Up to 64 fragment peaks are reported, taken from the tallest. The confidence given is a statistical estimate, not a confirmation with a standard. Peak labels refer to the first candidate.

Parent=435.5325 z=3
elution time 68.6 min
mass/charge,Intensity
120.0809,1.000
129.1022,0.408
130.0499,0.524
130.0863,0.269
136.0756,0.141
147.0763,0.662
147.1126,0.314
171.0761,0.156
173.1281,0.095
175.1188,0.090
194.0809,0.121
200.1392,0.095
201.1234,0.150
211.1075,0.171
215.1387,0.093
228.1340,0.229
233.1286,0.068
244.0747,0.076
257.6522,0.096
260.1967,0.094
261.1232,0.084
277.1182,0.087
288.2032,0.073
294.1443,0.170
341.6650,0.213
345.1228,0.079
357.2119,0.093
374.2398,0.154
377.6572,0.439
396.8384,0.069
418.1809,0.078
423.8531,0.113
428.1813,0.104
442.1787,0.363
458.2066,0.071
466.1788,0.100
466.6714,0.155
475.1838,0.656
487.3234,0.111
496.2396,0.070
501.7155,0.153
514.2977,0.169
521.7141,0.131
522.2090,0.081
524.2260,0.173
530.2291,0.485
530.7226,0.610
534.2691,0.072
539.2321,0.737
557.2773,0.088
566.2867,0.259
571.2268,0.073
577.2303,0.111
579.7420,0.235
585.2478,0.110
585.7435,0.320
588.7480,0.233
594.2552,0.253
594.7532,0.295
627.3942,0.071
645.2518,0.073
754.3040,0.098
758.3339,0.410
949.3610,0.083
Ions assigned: no ion series assigned
Shortlist: unidentified

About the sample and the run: Organism(s): Homo sapiens. Experimental condition: strain: LX-2; material: hepatic stellate cell lysate (in vitro labeling); comparison: 10 µM DP-PT probe versus 10 µM DP-PT probe plus 50 µM DP. Digestion was done with trypsin. Measured on Q Exactive (HCD).